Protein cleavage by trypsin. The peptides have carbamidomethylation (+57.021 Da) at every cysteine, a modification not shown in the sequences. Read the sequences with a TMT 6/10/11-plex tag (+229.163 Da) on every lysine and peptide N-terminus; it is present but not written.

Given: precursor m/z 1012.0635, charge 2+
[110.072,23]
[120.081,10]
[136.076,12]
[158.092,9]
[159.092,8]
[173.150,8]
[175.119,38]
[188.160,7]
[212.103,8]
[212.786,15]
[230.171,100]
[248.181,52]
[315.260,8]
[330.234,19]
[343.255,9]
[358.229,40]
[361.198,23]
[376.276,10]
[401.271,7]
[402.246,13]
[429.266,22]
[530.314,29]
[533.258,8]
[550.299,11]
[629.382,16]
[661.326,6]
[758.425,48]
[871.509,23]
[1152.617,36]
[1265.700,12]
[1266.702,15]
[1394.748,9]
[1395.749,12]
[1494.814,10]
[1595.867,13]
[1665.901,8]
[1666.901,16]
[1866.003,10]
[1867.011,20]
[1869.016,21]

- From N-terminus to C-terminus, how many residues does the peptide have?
  It contains 16 residues.

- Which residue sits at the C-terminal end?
  Arginine, i.e. R.

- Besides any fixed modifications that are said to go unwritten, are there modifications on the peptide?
  None.

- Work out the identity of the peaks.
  {"y1 +R": 175.119, "y2 +W": 361.198, "y10": 1152.617, "y11 +L": 1265.700, "y12 +E": 1394.748, "y15 +ATV": 1665.901, "b1 +Q": 358.229, "b2 +A": 429.266, "b3 +T": 530.314, "b4 +V": 629.382, "b5 +E": 758.425, "b6 +L": 871.509, "y1-NH3": 158.092, "a1": 330.234, "a2": 401.271, "int PGG": 212.103, "int PGGPLQ": 550.299, "imm W": 159.092, "whole tag": 230.171, "y11 iso1": 1266.702, "y12 iso1": 1395.749}

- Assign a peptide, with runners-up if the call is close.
  QATVELPGGPLQIEWR
Conf.: confident, 99%

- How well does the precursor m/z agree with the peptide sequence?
  Calculated m/z: 1012.0623; error: +1.2 ppm.

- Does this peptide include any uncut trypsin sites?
  None.